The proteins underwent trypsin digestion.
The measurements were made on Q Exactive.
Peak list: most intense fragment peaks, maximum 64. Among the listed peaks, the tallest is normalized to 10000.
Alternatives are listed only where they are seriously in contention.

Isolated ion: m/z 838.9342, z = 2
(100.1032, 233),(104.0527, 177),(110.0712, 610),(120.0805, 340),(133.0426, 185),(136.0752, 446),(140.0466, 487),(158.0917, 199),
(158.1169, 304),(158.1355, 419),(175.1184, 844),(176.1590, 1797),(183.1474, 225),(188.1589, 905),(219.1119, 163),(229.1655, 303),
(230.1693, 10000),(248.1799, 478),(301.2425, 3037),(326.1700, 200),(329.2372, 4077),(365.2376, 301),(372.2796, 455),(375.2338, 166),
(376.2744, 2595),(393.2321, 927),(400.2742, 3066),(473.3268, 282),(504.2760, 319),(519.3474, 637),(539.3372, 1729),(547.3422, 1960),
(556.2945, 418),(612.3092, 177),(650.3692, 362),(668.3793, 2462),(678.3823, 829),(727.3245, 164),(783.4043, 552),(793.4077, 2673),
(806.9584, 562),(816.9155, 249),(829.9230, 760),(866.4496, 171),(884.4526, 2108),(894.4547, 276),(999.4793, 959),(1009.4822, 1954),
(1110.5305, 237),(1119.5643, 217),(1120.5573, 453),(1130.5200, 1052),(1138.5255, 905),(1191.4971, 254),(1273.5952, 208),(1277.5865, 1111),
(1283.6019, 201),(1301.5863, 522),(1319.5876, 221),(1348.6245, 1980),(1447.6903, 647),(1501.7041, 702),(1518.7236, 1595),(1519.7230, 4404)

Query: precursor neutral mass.
Evaluating 2 × (m/z − 1.00728) gives 1675.854 Da.

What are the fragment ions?
376.2744	y1+ +K(tmt)
539.3372	y2+ +Y
668.3793	y3+ +E
783.4043	y4+ +D
884.4526	y5+ +T
999.4793	y6+ +D
1130.5200	y7+ +M
1277.5865	y8+ +F
1348.6245	y9+ +A
329.2372	b1+ +(tmt)-V
400.2742	b2+ +A
547.3422	b3+ +F
678.3823	b4+ +M
793.4077	b5+ +D
894.4547	b6+ +T
1009.4822	b7+ +D
1138.5255	b8+ +E
1301.5863	b9+ +Y
650.3692	y3-H2O+
866.4496	y5-H2O+
301.2425	a1+
372.2796	a2+
519.3474	a3+
1110.5305	a8+
1273.5952	a9+
829.9230	parent-H2O++
219.1119	internal AF
104.0527	imm. M
120.0805	imm. F
136.0752	imm. Y
230.1693	whole tag

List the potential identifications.
(tmt)-VAFMDTDEYK(tmt)
ID confidence: high

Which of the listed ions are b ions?
b1, b2, b3, b4, b5, b6, b7, b8 and b9.

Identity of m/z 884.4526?
m/z 884.4526 is y5+: the last 5 residues (TDEYK), charge 1+.

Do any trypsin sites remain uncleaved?
Missed cleavages: none.

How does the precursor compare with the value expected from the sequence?
+0.3 ppm, based on a calculated m/z of 838.9339.